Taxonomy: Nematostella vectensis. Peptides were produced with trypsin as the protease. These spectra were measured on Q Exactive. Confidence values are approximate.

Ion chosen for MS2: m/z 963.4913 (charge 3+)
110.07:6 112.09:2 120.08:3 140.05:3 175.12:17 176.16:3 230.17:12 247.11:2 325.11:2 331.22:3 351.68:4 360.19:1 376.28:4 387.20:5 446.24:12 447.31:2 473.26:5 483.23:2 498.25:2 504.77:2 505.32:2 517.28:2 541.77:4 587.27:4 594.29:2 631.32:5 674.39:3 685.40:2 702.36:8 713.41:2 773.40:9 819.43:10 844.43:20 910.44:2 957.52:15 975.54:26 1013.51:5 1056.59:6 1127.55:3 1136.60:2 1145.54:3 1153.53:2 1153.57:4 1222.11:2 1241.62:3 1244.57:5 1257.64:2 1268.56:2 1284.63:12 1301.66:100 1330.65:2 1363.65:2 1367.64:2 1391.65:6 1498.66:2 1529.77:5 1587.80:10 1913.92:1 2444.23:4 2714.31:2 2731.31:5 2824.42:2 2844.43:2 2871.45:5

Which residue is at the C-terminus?
Arginine (R).

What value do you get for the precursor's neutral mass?
The neutral mass is 2887.452 Da, from (m/z − 1.00728) × 3.

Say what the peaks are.
m/z 175.12: y1 +R
m/z 819.43: y7
m/z 975.54: y8 +R
m/z 1301.66: y11 +PND
m/z 1529.77: y13 +ID
m/z 1222.11: y23++
m/z 331.22: b1 +(+229.16)-T
m/z 446.24: b2 +D
m/z 517.28: b3 +A
m/z 631.32: b4 +N
m/z 702.36: b5 +A
m/z 773.40: b6 +A
m/z 844.43: b7 +A
m/z 957.52: b8 +L
m/z 1056.59: b9 +V
m/z 1587.80: b14
m/z 1913.92: b17 +PND
m/z 594.29: y10-NH3++
m/z 1284.63: y11-NH3
m/z 483.23: internal-PNDR
m/z 112.09: R-NH3 immonium
m/z 120.08: F immonium
m/z 230.17: cleaved tag

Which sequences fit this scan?
(+229.16)-TDANAAALVTSDIDPNDRPFLTGER [0.99]

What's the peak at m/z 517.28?
The peak at m/z 517.28 is assigned to b3, which represents the first 3 residues (TDA), charge 1+.

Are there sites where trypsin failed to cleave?
None were missed.

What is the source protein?
isocitrate lyase (NEMVEDRAFT_v1g179675, A7RM89), residues 218 to 242.

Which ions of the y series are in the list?
y1, y7, y8, y11, y13 and y23.